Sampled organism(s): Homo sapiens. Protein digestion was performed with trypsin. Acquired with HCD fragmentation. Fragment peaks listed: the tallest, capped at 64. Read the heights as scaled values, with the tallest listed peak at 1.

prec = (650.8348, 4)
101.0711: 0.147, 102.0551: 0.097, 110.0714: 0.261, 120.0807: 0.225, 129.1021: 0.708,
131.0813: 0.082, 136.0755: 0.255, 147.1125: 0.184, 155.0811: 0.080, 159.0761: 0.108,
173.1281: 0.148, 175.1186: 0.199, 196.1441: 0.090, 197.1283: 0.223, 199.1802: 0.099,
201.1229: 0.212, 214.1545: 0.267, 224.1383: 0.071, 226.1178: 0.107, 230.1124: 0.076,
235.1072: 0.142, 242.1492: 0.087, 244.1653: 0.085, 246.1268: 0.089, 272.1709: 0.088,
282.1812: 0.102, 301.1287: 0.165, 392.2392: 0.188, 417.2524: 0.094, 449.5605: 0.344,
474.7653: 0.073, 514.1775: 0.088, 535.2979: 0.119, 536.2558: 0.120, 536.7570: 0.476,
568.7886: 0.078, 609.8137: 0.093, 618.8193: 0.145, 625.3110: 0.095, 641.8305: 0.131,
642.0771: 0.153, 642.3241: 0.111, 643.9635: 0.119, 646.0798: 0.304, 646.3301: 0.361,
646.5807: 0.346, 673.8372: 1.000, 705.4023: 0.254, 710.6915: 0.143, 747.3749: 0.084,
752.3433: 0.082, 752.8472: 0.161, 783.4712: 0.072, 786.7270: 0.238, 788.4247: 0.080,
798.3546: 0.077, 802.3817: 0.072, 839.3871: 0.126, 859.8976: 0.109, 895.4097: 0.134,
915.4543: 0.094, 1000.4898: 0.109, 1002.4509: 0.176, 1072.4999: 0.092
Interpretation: QLTQTTHTDKVPGDEDKGINVFR selected as M+1 - probable
Cleavages seen: 8 of 22
Order not fixed by the main ion series: Q1-L2, T3-V11, G13-E15, G18-I19, N20-F22
Fragment assignments:
101.0711: 0.147 (a1), 102.0551: 0.097 (imm(E)), 110.0714: 0.261 (imm(H)), 120.0807: 0.225 (imm(F)), 129.1021: 0.708 (?),
131.0813: 0.082 (?), 136.0755: 0.255 (?), 147.1125: 0.184 (?), 155.0811: 0.080 (?), 159.0761: 0.108 (?),
173.1281: 0.148 (?), 175.1186: 0.199 (y1), 196.1441: 0.090 (?), 197.1283: 0.223 (?), 199.1802: 0.099 (?),
201.1229: 0.212 (?), 214.1545: 0.267 (a2), 224.1383: 0.071 (b2-H2O), 226.1178: 0.107 (?), 230.1124: 0.076 (?),
235.1072: 0.142 (?), 242.1492: 0.087 (b2), 244.1653: 0.085 (?), 246.1268: 0.089 (?), 272.1709: 0.088 (?),
282.1812: 0.102 (?), 301.1287: 0.165 (?), 392.2392: 0.188 (?), 417.2524: 0.094 (y7++), 449.5605: 0.344 (y12+++),
474.7653: 0.073 (y8++), 514.1775: 0.088 (internal PGDED), 535.2979: 0.119 (y4), 536.2558: 0.120 (?), 536.7570: 0.476 (?),
568.7886: 0.078 (b10-H2O++), 609.8137: 0.093 (?), 618.8193: 0.145 (b11-NH3++), 625.3110: 0.095 (y11++), 641.8305: 0.131 (?),
642.0771: 0.153 (?), 642.3241: 0.111 (?), 643.9635: 0.119 (?), 646.0798: 0.304 (precursor-H2O++++), 646.3301: 0.361 (precursor-NH3++++),
646.5807: 0.346 (precursor-NH3++++ isotope), 673.8372: 1.000 (y12++), 705.4023: 0.254 (y6), 710.6915: 0.143 (?), 747.3749: 0.084 (?),
752.3433: 0.082 (?), 752.8472: 0.161 (?), 783.4712: 0.072 (?), 786.7270: 0.238 (y21+++), 788.4247: 0.080 (?),
798.3546: 0.077 (?), 802.3817: 0.072 (?), 839.3871: 0.126 (?), 859.8976: 0.109 (?), 895.4097: 0.134 (?),
915.4543: 0.094 (?), 1000.4898: 0.109 (?), 1002.4509: 0.176 (?), 1072.4999: 0.092 (?)